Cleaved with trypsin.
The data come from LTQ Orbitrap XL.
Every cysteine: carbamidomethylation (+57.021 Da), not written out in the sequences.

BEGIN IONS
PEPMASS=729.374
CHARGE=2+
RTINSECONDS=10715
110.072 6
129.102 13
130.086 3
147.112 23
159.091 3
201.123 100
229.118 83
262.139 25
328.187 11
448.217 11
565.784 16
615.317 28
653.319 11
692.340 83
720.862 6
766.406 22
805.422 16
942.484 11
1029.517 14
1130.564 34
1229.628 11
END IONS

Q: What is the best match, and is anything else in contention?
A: DIVTSHLPFWDK
Certainty: high, 99%
Runners-up: nothing close

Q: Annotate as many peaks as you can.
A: 147.11 [y1]; 262.14 [y2]; 448.22 [y3]; 692.34 [y5]; 805.42 [y6]; 942.48 [y7]; 1029.52 [y8]; 1130.56 [y9]; 565.78 [y9^2]; 1229.63 [y10]; 615.32 [y10^2]; 229.12 [b2]; 328.19 [b3]; 653.32 [b6]; 766.41 [b7]; 129.10 [y1-H2O]; 130.09 [y1-NH3]; 201.12 [a2]; 720.86 [precursor-NH3^2]; 110.07 [imm. H]; 159.09 [imm. W]

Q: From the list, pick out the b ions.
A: b2, b3, b6 and b7.